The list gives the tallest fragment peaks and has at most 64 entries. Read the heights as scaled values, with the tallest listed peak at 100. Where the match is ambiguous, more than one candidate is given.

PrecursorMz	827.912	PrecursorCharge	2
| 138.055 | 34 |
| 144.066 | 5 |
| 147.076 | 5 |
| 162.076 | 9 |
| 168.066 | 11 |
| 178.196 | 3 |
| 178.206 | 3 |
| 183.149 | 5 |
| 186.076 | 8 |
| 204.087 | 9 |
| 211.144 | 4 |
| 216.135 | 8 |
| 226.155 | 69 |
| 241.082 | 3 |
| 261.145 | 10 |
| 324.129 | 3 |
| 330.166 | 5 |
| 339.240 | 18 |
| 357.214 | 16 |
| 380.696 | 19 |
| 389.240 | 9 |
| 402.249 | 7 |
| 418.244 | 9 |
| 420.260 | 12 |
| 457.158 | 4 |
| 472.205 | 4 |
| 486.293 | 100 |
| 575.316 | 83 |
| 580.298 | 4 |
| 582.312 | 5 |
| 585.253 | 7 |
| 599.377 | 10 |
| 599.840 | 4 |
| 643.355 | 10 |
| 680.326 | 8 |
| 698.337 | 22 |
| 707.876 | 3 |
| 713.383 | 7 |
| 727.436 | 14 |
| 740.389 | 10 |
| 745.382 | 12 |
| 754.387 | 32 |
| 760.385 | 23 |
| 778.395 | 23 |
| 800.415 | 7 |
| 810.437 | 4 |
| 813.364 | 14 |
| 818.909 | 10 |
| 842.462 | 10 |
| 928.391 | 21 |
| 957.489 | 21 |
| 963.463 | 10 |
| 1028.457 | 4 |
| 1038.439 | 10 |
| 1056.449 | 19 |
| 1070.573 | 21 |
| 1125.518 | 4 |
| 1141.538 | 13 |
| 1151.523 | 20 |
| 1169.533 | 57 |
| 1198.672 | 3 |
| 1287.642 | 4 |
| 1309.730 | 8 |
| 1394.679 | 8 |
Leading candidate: [Gln->pyro-Glu]-QEESKIDDGALPKLE, 99%
PTMs: cyclisation to pyroglutamate on the N-terminus
Chemical formula: C71H115N17O28
Calculated monoisotopic mass: 1653.8097 Da
Backbone bonds with an ion: 12 of 14
Source protein: Endoplasmin homolog (LOC112291538, A9SVT7)
Position in protein: 40-54
Precursor neutral mass: 1653.809 Da
Order not fixed by the main ion series: Q1-E2, G9-A10
Peak assignments: y4 = 486.293 | PK internal = 226.155 | b11 = 1169.533 | b14^2 = 754.387 | b6 = 698.337 | y9 = 957.489 | b8 = 928.391 | y10 = 1070.573 | b11-H2O = 1151.523 | b10 = 1056.449 | LPK internal = 339.240 | KID internal = 357.214 | b7 = 813.364 | y7 = 727.436 | a11 = 1141.538 | b14-H2O^2 = 745.382 | y5 = 599.377 | precursor-H2O^2 = 818.909 | y12^2 = 643.355 | b10-H2O = 1038.439 | y8 = 842.462 | y2 = 261.145 | y3 = 389.240 | b13 = 1394.679 | b6-H2O = 680.326 | SK internal = 216.135 | b5 = 585.253 | LP-CO internal = 183.149 | b4 = 457.158 | y11^2 = 599.840 | LP internal = 211.144 | a10 = 1028.457 | y13^2 = 707.876 | y11 = 1198.672 | b2 = 241.082

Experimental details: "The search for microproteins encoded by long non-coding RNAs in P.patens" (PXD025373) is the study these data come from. Sample organism: Physcomitrium patens. Conditions of this sample: material: gametophore; extract: endogenous peptides. The peptides were analyzed without enzymatic digestion. Measured on Q Exactive HF (HCD).